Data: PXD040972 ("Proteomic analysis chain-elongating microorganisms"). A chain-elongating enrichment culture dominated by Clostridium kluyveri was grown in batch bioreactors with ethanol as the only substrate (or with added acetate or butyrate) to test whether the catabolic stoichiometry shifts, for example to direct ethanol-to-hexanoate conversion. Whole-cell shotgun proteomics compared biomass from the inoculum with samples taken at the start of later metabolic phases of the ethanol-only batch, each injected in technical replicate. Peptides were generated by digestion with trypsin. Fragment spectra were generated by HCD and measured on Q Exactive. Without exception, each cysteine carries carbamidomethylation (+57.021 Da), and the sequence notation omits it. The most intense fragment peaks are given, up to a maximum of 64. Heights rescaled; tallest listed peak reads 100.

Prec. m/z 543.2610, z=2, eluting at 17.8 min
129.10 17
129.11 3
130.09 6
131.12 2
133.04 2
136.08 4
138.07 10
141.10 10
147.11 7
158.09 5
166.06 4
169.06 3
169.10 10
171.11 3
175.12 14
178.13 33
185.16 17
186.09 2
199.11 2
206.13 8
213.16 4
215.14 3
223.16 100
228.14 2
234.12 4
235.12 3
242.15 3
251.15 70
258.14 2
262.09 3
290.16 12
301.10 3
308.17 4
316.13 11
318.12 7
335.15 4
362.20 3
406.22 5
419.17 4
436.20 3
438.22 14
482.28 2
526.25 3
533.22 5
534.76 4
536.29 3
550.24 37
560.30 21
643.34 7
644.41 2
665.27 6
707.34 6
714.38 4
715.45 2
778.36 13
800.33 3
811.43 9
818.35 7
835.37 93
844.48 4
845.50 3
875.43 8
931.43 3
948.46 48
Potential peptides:
1. HLGLDNTCR [0.99]
Modifications: only the fixed ones
Formula: C43H72N16O15S
Explained intensity: 60%
Bond coverage: 8 of 8
Peak assignments: [(175.12, "y1"), (335.15, "y2"), (436.20, "y3"), (550.24, "y4"), (665.27, "y5"), (835.37, "y7"), (948.46, "y8"), (251.15, "b2"), (308.17, "b3"), (536.29, "b5"), (158.09, "y1-NH3"), (318.12, "y2-NH3"), (419.17, "y3-NH3"), (533.22, "y4-NH3"), (818.35, "y7-NH3"), (931.43, "y8-NH3"), (290.16, "b3-H2O"), (223.16, "a2"), (171.11, "int LG"), (262.09, "int TC"), (129.11, "imm(R)"), (133.04, "imm(C(cam))")]